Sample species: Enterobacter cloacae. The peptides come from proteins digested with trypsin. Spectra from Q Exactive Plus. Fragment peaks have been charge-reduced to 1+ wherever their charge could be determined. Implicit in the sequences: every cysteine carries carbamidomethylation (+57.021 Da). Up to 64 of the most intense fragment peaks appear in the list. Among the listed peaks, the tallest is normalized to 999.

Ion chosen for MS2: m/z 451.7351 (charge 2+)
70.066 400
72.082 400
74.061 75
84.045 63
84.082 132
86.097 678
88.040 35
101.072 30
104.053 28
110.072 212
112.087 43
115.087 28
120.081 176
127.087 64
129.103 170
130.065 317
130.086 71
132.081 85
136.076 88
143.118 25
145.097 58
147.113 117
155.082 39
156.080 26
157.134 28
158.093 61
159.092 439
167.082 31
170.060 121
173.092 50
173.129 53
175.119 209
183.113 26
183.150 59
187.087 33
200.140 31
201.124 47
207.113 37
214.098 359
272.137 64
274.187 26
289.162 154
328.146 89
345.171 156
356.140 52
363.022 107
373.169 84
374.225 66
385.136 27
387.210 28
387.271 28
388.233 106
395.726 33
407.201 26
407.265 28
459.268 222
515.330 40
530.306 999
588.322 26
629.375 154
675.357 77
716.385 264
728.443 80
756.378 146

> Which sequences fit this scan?
WWAAVGGR (near certain)

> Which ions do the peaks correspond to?
72.08: immonium V; 112.09: immonium R-NH3; 158.09: y1-NH3; 159.09: immonium W; 175.12: y1; 272.14: y3-NH3; 289.16: y3; 345.17: a2; 373.17: b2; 388.23: y4; 459.27: y5; 530.31: y6; 716.39: y7

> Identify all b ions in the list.
b2.

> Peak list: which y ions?
y1, y3, y4, y5, y6 and y7.

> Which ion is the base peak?
It is y6 at m/z 530.306: the last 6 residues (AAVGGR), charge 1+.

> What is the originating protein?
Ribosomal RNA large subunit methyltransferase M (rlmM, A0AAW6NS47), residues 355 to 362.